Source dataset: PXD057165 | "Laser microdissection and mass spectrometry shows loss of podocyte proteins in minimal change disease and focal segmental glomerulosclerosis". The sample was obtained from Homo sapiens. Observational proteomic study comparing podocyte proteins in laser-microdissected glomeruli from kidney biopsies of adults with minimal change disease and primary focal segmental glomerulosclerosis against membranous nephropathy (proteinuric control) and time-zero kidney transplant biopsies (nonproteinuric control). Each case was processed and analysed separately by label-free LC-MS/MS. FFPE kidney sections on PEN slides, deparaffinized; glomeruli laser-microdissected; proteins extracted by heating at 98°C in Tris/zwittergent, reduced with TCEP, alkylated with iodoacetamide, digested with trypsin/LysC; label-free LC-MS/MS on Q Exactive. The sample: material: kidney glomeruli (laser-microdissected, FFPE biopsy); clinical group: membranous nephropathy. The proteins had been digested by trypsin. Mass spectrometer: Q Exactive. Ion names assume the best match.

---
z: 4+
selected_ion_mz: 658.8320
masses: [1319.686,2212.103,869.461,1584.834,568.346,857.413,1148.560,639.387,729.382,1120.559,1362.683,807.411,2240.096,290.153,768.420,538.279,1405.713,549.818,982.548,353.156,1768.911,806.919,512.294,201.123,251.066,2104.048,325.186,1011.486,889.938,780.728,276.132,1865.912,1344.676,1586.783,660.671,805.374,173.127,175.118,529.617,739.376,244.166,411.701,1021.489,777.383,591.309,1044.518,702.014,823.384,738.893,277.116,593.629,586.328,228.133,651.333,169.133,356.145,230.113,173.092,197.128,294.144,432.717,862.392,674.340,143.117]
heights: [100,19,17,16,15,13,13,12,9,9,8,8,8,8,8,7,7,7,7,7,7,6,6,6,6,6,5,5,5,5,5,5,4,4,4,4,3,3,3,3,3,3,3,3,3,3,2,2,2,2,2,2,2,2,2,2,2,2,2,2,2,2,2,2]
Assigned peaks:
  294.144 y2
  857.413 y7
  1768.911 y14
  290.153 b5^2+
  432.717 b8^2+
  1011.486 b9
  1148.560 b10
  1362.683 b12
  806.919 b14^2+
  538.279 b14^3+
  2240.096 b19
  1120.559 b19^2+
  276.132 y2-H2O
  277.116 y2-NH3
  1344.676 b12-H2O
  729.382 b13-H2O^2+
  2212.103 a19
Candidate peptides:
  HGRLDSPTFHLTLHYPTEHVQF, highly likely
Modifications: none; Molecular formula: C121H174N34O33; Share of listed intensity explained: 28%; Termini: one end was not made by the enzyme